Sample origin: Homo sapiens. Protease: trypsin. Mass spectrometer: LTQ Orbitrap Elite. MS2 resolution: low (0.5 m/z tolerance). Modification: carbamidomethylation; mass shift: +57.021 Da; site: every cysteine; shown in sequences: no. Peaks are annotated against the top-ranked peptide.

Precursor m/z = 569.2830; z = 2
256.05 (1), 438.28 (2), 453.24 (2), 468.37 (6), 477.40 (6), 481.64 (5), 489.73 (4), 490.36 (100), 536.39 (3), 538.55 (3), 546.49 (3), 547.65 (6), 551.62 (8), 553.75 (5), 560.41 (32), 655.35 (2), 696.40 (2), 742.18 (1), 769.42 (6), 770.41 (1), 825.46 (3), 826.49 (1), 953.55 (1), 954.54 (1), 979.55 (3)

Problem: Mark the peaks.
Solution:
mz,ion
453.24,y_4
655.35,y_6
769.42,y_7
979.55,y_9
490.36,y_9²⁺
560.41,precursor-H2O²⁺
770.41,y_7 iso1

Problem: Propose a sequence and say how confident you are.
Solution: SAPINSDSQGR[+6.0201] (0.99)

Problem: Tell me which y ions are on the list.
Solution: y4, y6, y7 and y9.

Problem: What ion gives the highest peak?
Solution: m/z 490.36 is labelled y_9²⁺, which refers to the last 9 residues (PINSDSQGR), charge 2+.